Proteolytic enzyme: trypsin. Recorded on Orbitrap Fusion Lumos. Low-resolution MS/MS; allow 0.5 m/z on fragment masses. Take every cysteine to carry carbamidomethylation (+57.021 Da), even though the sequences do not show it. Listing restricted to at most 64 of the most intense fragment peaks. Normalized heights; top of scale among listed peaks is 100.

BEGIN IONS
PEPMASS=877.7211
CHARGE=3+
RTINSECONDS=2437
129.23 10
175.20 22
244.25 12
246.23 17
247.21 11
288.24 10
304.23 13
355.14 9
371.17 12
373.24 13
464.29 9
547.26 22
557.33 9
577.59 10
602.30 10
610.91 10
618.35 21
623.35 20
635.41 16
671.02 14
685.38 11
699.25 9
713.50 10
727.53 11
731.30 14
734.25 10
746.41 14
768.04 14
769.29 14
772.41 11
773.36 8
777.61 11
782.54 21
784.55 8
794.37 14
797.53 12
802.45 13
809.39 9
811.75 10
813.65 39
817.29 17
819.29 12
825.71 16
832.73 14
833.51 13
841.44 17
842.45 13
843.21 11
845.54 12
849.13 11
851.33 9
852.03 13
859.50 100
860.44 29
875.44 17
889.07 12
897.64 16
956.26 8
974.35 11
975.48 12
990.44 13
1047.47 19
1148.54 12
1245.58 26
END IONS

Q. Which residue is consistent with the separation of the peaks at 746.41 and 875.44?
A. A difference of 129.03 is observed; it matches glutamate (E), residue mass 129.04.

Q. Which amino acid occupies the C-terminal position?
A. Arginine [R].

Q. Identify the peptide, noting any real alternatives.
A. KDEPSQSSDLGNQPTGDEQAGGEER - 99%

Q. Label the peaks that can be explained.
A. 175.20 y1; 304.23 y2; 547.26 y5; 618.35 y6; 746.41 y7; 875.44 y8; 990.44 y9; 1047.47 y10; 1148.54 y11; 1245.58 y12; 623.35 y12^2; 244.25 b2; 373.24 b3; 557.33 b5; 685.38 b6; 772.41 b7; 859.50 b8; 841.44 b8-18; 974.35 b9 or y19^2; 860.44 b8 13C

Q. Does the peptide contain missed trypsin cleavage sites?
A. 1, after K1.

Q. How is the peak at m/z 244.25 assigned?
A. The signal at m/z 244.25 is annotated b2: the first 2 residues (KD), charge 1+.

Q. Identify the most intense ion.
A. The identity of the m/z 859.50 peak is b8: the first 8 residues (KDEPSQSS), charge 1+.

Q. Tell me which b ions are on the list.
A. b2, b3, b5, b6, b7 and b8.